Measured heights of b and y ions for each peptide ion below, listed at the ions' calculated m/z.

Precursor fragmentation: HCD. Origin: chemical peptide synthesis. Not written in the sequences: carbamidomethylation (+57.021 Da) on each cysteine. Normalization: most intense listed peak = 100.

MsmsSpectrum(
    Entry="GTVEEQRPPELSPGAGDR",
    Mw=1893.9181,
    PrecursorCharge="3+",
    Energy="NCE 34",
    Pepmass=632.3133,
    mz_values=[159.076,175.119,238.117,258.145,286.643,290.146,330.159,347.167,387.187,418.204,475.226,499.749,548.275,572.279,626.326,659.311,690.355,754.876,800.390,819.398,868.932,901.437,919.456,998.490,1095.543,1123.538,1236.622,1323.654],
    intensity_values=[8,23,1,5,23,1,4,2,5,3,16,2,14,43,17,16,36,53,7,100,30,2,2,5,27,5,2,3],
    annotation=["b2","y1","y5^2+","b3","y6^2+","y2","y7^2+","y3","b4","y4","y5","y10^2+","y11^2+","y6","y12^2+","y7","y13^2+","y14^2+","b7","y15^2+","y16^2+","y9","y17^2+","y10","y11","b10","b11","b12"]
)

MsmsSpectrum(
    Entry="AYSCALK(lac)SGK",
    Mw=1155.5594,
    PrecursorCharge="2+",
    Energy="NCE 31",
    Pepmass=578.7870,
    mz_values=[147.113,204.134,235.108,291.166,322.140,433.707,491.282,604.366,675.404],
    intensity_values=[32,20,80,73,12,2,57,53,100],
    annotation=["y1","y2","b2","y3","b3","b7^2+","y4","y5","y6"]
)

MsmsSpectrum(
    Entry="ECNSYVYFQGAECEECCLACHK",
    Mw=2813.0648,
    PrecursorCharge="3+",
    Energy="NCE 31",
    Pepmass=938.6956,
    mz_values=[147.113,284.172,290.081,394.681,404.123,444.202,491.155,515.240,539.217,628.324,654.219,683.754,748.275,753.287,783.794,788.354,812.305,876.334,916.351,948.385,949.868,1031.400,1077.427,1080.934,1206.470,1366.501,1495.543,1566.580,1608.609,1623.602,1737.652,1751.660,1898.729],
    intensity_values=[43,57,78,6,10,90,21,59,13,39,4,20,12,6,17,49,100,14,3,58,43,79,45,29,25,53,42,7,5,17,4,4,24],
    annotation=["y1","y2","b2","y6^2+","b3","y3","b4","y4","y8^2+","y5","b5","y10^2+","y11^2+","b6","y12^2+","y6","y13^2+","y14^2+","b7","y7","y15^2+","y16^2+","y8","y17^2+","y9","y10","y11","y12","b13","y13","b14","y14","y15"]
)

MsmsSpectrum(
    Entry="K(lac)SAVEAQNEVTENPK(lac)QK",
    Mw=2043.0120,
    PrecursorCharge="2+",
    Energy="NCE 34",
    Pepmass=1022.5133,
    mz_values=[147.113,275.171,288.155,359.193,458.261,475.287,572.340,587.304,658.341,686.383,815.426,916.473,1015.542,1029.485,1144.584,1258.627,1386.686,1457.723,1569.739,1586.766,1685.834,1843.903],
    intensity_values=[5,9,36,93,20,9,100,8,4,37,16,48,26,6,15,27,16,30,8,24,5,3],
    annotation=["y1","y2","b2","b3","b4","y3","y4","b5","b6","y5","y6","y7","y8","b9","y9","y10","y11","y12","b14","y13","y14","y16"]
)

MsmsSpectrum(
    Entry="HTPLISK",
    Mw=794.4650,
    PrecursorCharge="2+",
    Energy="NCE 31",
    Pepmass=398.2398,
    mz_values=[147.113,234.145,239.114,336.167,347.229,449.251,460.313,557.366,562.335,649.367,658.413],
    intensity_values=[45,57,100,1,13,14,3,18,2,1,7],
    annotation=["y1","y2","b2","b3","y3","b4","y4","y5","b5","b6","y6"]
)

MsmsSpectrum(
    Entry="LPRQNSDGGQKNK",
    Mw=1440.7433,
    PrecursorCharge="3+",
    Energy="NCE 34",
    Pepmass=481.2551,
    mz_values=[147.113,211.144,248.156,261.156,389.251,463.228,517.309,538.260,574.331,591.305,631.352,746.379,868.427],
    intensity_values=[100,6,7,92,5,7,5,23,7,12,13,20,7],
    annotation=["y1","b2","b4^2+","y2","y3","b9^2+","y4","y10^2+","y5","b11^2+","y6","y7","b8"]
)

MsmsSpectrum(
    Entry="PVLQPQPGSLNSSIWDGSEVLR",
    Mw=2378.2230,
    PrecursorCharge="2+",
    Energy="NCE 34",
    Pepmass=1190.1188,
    mz_values=[175.119,197.128,288.203,310.213,387.271,438.271,535.324,603.346,660.367,663.382,738.378,775.394,858.931,961.474,971.487,1074.558,1161.590,1248.622,1362.665,1475.749,1562.781,1619.802,1716.855,1844.914,1941.966],
    intensity_values=[15,83,2,47,8,35,7,2,100,6,2,14,23,30,5,10,15,19,19,9,6,8,69,3,45],
    annotation=["y1","b2","y2","b3","y3","b4","b5","y5","y6","b6","y13^2+","y7","y16^2+","y8","y18^2+","y9","y10","y11","y12","y13","y14","y15","y16","y17","y18"]
)

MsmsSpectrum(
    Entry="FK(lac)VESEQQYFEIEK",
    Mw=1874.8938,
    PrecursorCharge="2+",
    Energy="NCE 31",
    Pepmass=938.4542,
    mz_values=[147.113,276.155,348.192,389.239,447.260,518.282,524.751,576.303,663.335,665.350,679.817,744.338,828.414,920.436,956.472,1048.495,1084.531,1211.558,1213.573,1300.606,1429.648,1487.669,1528.717],
    intensity_values=[9,12,100,12,27,15,1,7,1,17,1,1,11,4,5,2,3,1,7,12,18,1,25],
    annotation=["y1","y2","b2","y3","b3","y4","b8^2+","b4","b5","y5","b10^2+","b11^2+","y6","b7","y7","b8","y8","b9","y9","y10","y11","b11","y12"]
)

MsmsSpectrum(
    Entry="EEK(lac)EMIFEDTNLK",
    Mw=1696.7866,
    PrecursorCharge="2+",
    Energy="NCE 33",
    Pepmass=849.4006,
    mz_values=[147.113,259.092,260.197,374.240,459.209,475.287,588.251,590.314,719.357,720.358,866.425,979.509,1110.550,1239.593],
    intensity_values=[24,6,18,21,35,29,14,31,32,7,100,45,58,25],
    annotation=["y1","b2","y2","y3","b3","y4","b4","y5","y6","y11^2+","y7","y8","y9","y10"]
)